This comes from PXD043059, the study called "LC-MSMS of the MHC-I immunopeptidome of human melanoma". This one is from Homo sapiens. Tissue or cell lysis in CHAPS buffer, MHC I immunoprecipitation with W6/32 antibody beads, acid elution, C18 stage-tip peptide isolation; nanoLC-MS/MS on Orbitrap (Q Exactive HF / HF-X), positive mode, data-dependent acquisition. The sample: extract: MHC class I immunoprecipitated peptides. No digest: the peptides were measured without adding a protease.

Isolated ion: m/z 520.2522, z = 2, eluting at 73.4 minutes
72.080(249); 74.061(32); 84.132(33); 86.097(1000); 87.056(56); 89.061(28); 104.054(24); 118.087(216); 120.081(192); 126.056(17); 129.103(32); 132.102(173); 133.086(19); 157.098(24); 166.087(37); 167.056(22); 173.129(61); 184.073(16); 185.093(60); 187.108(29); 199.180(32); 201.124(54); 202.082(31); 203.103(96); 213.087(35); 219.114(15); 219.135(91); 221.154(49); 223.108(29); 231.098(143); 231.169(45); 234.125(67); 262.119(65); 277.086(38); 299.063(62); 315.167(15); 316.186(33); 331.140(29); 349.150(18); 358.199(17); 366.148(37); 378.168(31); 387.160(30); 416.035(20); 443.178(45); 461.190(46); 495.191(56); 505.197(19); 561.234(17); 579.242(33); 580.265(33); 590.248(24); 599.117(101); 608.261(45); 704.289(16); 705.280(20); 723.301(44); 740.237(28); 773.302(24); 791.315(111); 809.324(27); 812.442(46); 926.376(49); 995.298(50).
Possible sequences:
1. TETEFNSLV (prob. 0.99)
Modifications: none
Monoisotopic mass: 1038.4870 Da
Error: +2.8 ppm
Backbone bonds with an ion: 5 of 8
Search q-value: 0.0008
Protein's organism: Homo sapiens
Measured neutral mass: 1038.490 Da
Peak identities:
72.080(249) = immonium V; 74.061(32) = a1; 84.132(33) = unknown; 86.097(1000) = immonium L/I; 87.056(56) = immonium N; 89.061(28) = unknown; 104.054(24) = unknown; 118.087(216) = y1; 120.081(192) = immonium F; 126.056(17) = unknown; 129.103(32) = unknown; 132.102(173) = unknown; 133.086(19) = unknown; 157.098(24) = unknown; 166.087(37) = unknown; 167.056(22) = unknown; 173.129(61) = internal-SL-28; 184.073(16) = internal-NS-18; 185.093(60) = unknown; 187.108(29) = unknown; 199.180(32) = unknown; 201.124(54) = internal-SL; 202.082(31) = internal-NS; 203.103(96) = a2; 213.087(35) = b2-18; 219.114(15) = unknown; 219.135(91) = unknown; 221.154(49) = unknown; 223.108(29) = unknown; 231.098(143) = b2; 231.169(45) = y2; 234.125(67) = internal-FN-28; 262.119(65) = internal-FN; 277.086(38) = unknown; 299.063(62) = unknown; 315.167(15) = internal-NSL; 316.186(33) = unknown; 331.140(29) = internal-FNS-18; 349.150(18) = internal-FNS; 358.199(17) = unknown; 366.148(37) = unknown; 378.168(31) = internal-TEF; 387.160(30) = unknown; 416.035(20) = unknown; 443.178(45) = b4-18; 461.190(46) = b4; 495.191(56) = unknown; 505.197(19) = unknown; 561.234(17) = unknown; 579.242(33) = unknown; 580.265(33) = a5; 590.248(24) = b5-18; 599.117(101) = unknown; 608.261(45) = b5; 704.289(16) = b6-18; 705.280(20) = b6-17; 723.301(44) = unknown; 740.237(28) = unknown; 773.302(24) = unknown; 791.315(111) = b7-18; 809.324(27) = b7; 812.442(46) = unknown; 926.376(49) = unknown; 995.298(50) = unknown.